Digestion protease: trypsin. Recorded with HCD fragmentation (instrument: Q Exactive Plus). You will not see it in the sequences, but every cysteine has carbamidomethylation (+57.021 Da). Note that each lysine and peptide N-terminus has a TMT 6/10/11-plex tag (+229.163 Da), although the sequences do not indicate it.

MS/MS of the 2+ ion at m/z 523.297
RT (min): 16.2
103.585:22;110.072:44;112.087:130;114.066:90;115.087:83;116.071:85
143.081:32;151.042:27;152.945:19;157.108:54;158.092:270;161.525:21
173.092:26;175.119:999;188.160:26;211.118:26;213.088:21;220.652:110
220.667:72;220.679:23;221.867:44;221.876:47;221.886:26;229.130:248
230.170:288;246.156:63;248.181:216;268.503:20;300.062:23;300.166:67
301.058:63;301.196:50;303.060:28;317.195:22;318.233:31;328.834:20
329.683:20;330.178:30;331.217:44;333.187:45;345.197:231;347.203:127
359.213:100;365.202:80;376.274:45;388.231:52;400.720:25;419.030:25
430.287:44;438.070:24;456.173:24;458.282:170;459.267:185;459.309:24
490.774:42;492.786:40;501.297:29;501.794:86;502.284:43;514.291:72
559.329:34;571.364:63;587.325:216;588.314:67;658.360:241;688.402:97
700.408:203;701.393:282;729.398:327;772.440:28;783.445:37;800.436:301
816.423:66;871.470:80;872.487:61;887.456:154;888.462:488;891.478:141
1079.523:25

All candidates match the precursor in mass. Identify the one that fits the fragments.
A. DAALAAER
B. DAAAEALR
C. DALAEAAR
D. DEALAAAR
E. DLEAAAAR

(E)
The b and y ion matches total 5 for A, 5 for B, 8 for C, 10 for D and 14 for E.

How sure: 99%
Matched peaks:
m/z 175.119: y1
m/z 246.156: y2
m/z 317.195: y3
m/z 388.231: y4
m/z 459.267: y5
m/z 588.314: y6
m/z 701.393: y7
m/z 345.197: b1
m/z 458.282: b2
m/z 587.325: b3
m/z 658.360: b4
m/z 729.398: b5
m/z 800.436: b6
m/z 871.470: b7
m/z 157.108: y1-H2O
m/z 158.092: y1-NH3
m/z 229.130: y2-NH3
m/z 300.166: y3-NH3
m/z 430.287: a2
m/z 559.329: a3
m/z 772.440: a6
m/z 514.291: prec-H2O 2+
m/z 115.087: internal AA-CO
m/z 143.081: internal AA
m/z 112.087: immonium R-NH3
m/z 230.170: intact tag
Likely also present: EVIETAR/2 at m/z 523.81, with y3 347.203, b3 571.364, y6 688.402, b4 700.408, b6 872.487